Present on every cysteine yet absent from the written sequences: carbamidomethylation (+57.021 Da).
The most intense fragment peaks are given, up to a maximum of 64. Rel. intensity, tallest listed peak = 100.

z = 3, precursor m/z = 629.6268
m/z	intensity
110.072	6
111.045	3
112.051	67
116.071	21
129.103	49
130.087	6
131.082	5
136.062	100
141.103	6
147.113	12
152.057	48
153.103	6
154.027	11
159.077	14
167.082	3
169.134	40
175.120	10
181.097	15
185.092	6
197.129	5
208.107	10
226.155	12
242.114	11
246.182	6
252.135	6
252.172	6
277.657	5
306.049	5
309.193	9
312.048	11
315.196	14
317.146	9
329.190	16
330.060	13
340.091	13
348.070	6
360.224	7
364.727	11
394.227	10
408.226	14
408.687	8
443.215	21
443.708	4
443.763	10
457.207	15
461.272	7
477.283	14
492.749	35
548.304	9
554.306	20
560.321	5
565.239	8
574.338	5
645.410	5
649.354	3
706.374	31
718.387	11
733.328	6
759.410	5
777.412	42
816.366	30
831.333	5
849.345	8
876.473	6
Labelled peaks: 129.103: y(1)-H2O, 130.087: y(1)-NH3, 131.082: a(2), 147.113: y(1), 159.077: b(2), 242.114: b(3)-H3PO4, 246.182: y(2), 317.146: internal AGTS, 340.091: b(3), 360.224: y(3), 408.687: b(8)-H3PO4++, 461.272: y(4), 548.304: y(5), 565.239: b(5), 649.354: y(6), 706.374: y(7), 733.328: b(7), 777.412: y(8), 816.366: b(8)-H3PO4, 876.473: y(9)
Peptide candidates:
- TGT(+79.97)PKPAT(+79.97)PVAGTSTNVK, probability 95%
Mods: phosphorylation on T3 and phosphorylation on T8
Precursor error: -0.1 ppm
Explained intensity: 30%
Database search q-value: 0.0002
From protein: Ubiquitin fusion degradation protein (NCU06856, Q1K8J9)
Protein positions: 272-289
Species: Neurospora crassa
Measured neutral mass: 1885.859 Da

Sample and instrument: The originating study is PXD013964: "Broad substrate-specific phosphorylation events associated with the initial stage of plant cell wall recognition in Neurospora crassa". Source species: Neurospora crassa. Proteolytic enzyme: trypsin. Which instrument? Q Exactive.